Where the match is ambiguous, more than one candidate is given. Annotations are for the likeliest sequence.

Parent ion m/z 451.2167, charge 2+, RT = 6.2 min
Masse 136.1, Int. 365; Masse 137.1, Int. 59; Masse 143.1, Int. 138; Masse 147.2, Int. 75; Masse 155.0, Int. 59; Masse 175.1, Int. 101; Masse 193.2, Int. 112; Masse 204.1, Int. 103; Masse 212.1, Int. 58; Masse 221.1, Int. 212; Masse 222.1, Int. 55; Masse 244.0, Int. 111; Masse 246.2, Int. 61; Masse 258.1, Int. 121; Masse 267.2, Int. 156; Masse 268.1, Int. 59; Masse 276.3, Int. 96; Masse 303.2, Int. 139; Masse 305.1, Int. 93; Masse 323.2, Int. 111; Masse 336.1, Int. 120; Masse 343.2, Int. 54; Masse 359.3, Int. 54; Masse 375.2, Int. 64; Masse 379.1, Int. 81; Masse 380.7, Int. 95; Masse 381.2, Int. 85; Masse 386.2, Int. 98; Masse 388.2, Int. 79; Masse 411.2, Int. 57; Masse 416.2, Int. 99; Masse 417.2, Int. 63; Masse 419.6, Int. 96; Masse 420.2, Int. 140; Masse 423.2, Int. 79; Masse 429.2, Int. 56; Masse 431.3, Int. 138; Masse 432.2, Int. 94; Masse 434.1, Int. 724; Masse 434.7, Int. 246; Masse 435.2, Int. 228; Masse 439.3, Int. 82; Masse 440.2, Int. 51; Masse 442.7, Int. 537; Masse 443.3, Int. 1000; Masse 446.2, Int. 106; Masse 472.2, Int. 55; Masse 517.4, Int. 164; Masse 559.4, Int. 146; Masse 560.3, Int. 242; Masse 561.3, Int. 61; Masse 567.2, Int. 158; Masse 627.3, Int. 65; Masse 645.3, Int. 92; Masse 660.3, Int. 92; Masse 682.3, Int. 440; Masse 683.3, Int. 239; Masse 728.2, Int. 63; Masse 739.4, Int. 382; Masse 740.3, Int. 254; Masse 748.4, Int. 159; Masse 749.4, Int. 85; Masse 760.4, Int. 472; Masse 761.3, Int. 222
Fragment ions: 155.0 -> b2 | 175.1 -> y1 | 212.1 -> b3 | 303.2 -> y2 | 343.2 -> b4 | 431.3 -> y3 | 442.7 -> p-18(2+) | 559.4 -> y4
Likeliest peptide: GPGMQQQR
Match probability: 0.90
Modified residues: none | Chemical formula: C35H60N14O12S | Monoisotopic mass: 900.4236 Da | Cleavages seen: 6 of 7 | Protein: Polyadenylate-binding protein (AB1Y20_007523, A0AB34IY51) | Protein positions: 483-490 | Protein's organism: Prymnesium parvum | Measured neutral mass: 900.419 Da

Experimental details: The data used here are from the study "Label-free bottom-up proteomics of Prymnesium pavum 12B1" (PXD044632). Sample: Prymnesium parvum. Proteins were cut into peptides with trypsin. Instrument: Orbitrap Fusion; fragmentation: CID. Low-resolution MS/MS; allow 0.5 m/z on fragment masses.